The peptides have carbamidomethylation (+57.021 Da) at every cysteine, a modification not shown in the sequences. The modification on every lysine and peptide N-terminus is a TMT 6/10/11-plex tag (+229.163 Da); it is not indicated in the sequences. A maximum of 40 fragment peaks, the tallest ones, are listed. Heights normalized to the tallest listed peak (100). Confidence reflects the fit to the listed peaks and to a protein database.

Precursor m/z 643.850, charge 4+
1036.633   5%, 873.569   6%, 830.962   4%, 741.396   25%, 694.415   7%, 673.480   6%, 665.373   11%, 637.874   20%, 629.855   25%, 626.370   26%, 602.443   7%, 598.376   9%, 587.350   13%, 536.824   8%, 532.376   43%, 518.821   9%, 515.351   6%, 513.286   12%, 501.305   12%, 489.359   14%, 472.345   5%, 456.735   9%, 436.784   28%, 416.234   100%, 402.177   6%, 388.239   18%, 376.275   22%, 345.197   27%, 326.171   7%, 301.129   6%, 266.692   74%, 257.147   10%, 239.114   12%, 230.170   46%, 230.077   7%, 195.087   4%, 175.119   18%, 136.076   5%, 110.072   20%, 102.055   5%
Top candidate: DAPLDNGGSEITHYIIDKR
ID confidence: high
Modified residues: only the fixed ones; Molecular formula: C107[13C]8H184N28[15N]2O36; Theoretical neutral mass: 2571.3699 Da; Cleavages seen: 13 of 18; Protein: Titin (Ttn, A2ASS6); Residues: 17308-17326; Protein's organism: Mus musculus; Measured neutral mass: 2571.371 Da; Peptide ends: one end was not made by the enzyme
Peak assignments: 102.055 E immonium, 110.072 H immonium, 136.076 Y immonium, 175.119 y1, 230.077 DN internal, 230.170 cleaved tag, 239.114 TH internal, 266.692 y2^2, 301.129 HY internal, 326.171 PLD internal, 345.197 b1, 388.239 a2, 402.177 THY internal, 416.234 b2, 513.286 b3, 515.351 y2-17, 518.821 y6^2, 532.376 y2, 587.350 y7^2, 598.376 a4, 626.370 b4, 637.874 y8^2, 694.415 y9^2, 741.396 b5, 830.962 y12^2, 873.569 y5, 1036.633 y6

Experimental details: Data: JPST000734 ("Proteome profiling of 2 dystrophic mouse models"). Species of origin: Mus musculus. Proteolysis: trypsin. Which instrument and fragmentation? Q Exactive and HCD.